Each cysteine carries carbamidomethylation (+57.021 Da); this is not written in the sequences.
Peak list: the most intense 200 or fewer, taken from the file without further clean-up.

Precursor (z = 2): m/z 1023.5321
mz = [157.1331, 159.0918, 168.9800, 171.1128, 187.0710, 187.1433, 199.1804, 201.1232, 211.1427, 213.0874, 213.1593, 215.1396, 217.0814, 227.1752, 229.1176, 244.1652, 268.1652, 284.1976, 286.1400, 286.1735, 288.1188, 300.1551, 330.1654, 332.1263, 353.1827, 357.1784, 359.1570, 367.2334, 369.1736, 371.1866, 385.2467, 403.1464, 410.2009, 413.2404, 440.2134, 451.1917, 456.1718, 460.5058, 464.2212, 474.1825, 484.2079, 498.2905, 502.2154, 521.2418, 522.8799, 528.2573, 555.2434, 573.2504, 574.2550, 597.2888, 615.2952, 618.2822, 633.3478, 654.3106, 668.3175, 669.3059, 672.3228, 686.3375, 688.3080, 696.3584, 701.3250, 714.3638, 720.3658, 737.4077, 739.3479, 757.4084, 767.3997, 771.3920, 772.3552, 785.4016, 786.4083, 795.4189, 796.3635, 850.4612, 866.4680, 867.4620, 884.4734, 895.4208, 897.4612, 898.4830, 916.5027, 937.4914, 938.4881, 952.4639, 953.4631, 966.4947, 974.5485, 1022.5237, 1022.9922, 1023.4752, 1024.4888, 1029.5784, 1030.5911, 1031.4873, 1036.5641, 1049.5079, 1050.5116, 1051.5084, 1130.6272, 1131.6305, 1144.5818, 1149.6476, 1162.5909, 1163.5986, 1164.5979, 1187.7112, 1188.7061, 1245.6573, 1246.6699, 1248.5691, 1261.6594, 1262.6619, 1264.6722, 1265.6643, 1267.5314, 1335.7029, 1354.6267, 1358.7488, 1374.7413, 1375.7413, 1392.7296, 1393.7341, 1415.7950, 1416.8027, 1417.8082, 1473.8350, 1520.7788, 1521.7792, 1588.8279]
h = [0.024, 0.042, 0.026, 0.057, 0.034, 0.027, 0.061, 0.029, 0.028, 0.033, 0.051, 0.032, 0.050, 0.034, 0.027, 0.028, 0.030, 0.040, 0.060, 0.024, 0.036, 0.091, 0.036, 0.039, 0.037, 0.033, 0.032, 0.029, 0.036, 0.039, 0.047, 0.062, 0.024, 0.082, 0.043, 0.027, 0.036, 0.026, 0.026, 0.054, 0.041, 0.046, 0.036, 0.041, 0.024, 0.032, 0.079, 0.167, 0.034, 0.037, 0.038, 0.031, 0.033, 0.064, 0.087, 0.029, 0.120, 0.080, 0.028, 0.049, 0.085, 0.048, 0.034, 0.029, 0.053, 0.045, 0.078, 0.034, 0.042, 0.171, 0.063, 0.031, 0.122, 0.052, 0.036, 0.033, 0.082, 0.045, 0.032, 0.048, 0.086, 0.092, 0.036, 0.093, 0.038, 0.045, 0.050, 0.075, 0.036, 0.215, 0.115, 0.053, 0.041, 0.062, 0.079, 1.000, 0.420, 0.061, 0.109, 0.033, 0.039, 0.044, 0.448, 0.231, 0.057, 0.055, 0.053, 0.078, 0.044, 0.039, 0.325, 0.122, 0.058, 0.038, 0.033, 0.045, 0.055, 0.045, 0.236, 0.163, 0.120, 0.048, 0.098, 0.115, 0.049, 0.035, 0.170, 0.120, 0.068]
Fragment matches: 464.2212: y4; 521.2418: y5; 668.3175: y6; 739.3479: y7; 796.3635: y8; 895.4208: y9; 952.4639: y10; 1049.5079: y11; 1162.5909: y12; 1261.6594: y13; 1374.7413: y14; 1473.8350: y15; 737.4077: y15(2+); 1588.8279: y16; 171.1128: b2; 573.2504: b6; 672.3228: b7; 785.4016: b8; 884.4734: b9; 1031.4873: y11-18; 1144.5818: y12-18; 369.1736: b4-18; 440.2134: b5-18; 555.2434: b6-18; 654.3106: b7-18; 767.3997: b8-18; 866.4680: b9-18; 757.4084: a8; 187.0710: int(AD); 211.1427: int(LP); 213.1593: int(VL); 217.0814: int(SE); 268.1652: int(LPG); 286.1400: int(ADV); 288.1188: int(ASE); 359.1570: int(ASEA); 367.2334: int(VLPG); 403.1464: int(SEAD); 574.2550: b6+i; 786.4083: b8+i; 953.4631: y10+i; 1050.5116: y11+i; 1051.5084: y11+2i; 1163.5986: y12+i; 1164.5979: y12+2i; 1262.6619: y13+i; 1375.7413: y14+i
Candidate: VASEADVLVLPGVGAFGDAMK - secure
Elemental formula: C91H148N22O29S
Theoretical neutral mass: 2045.0503 Da
Error: -0.3 ppm
Backbone bonds with an ion: 14 of 20
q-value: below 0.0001
Source protein: Imidazole glycerol phosphate synthase subunit HisH (hisH, O66943)
Protein's organism: Aquifex aeolicus
Residues the ladder does not order: V1-A2, S3-A5, D18-K21

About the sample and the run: The material is from Aquifex aeolicus. The sample: strain: VF5; material: cells; medium: SME mineral medium with thiosulfate under H2/CO2; time: late exponential phase; extract: total protein extract (5% SDS), S-Trap digestion. Digestion was done with trypsin. Instrument and fragmentation method: Q Exactive, HCD.